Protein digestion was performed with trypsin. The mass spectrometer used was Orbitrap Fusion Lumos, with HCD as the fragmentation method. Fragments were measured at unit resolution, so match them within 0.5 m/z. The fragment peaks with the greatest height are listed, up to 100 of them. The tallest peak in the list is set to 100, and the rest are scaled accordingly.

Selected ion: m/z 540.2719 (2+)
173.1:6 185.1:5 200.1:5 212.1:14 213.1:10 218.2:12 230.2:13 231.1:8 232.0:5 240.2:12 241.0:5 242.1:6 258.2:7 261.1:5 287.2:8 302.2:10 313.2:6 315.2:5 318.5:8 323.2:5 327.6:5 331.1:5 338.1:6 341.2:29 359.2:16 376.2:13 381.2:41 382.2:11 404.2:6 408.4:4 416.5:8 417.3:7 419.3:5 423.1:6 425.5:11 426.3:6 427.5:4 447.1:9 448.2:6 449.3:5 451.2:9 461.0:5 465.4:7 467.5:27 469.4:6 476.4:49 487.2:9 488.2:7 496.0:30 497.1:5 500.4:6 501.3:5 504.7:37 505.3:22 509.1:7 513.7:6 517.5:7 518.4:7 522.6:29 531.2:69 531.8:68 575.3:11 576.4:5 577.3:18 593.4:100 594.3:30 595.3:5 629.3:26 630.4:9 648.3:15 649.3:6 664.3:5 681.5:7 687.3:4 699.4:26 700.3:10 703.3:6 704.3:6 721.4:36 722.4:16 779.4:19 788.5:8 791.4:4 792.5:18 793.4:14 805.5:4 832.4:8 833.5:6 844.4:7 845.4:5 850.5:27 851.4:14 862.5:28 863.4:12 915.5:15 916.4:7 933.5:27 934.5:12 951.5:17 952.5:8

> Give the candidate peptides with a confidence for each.
AGTEKPDYAK
Chance of being right: 0.99
Alternative assignments: none in contention

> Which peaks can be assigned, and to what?
y2-H2O = 200.1, b3-H2O = 212.1, y2 = 218.2, b3 = 230.2, a4 = 331.1, b4-H2O = 341.2, b4 = 359.2, y3 = 381.2, y3 M+1 = 382.2, b9++ or y8-H2O++ = 467.5, b5-H2O = 469.4, y8++ = 476.4, b5 = 487.2, y9++ = 504.7, precursor-H2O++ = 531.2, y5-H2O = 575.3, y5-H2O M+1 = 576.4, y5 = 593.4, y5 M+1 = 594.3, b7-H2O = 681.5, b7 = 699.4, b7 M+1 = 700.3, y6-H2O = 703.3, y6 = 721.4, y6 M+1 = 722.4, y7-H2O = 832.4, b8-H2O = 844.4, y7 = 850.5, y7 M+1 = 851.4, b8 = 862.5, b8 M+1 = 863.4, b9-H2O = 915.5, b9 = 933.5, y8 = 951.5, y8 M+1 = 952.5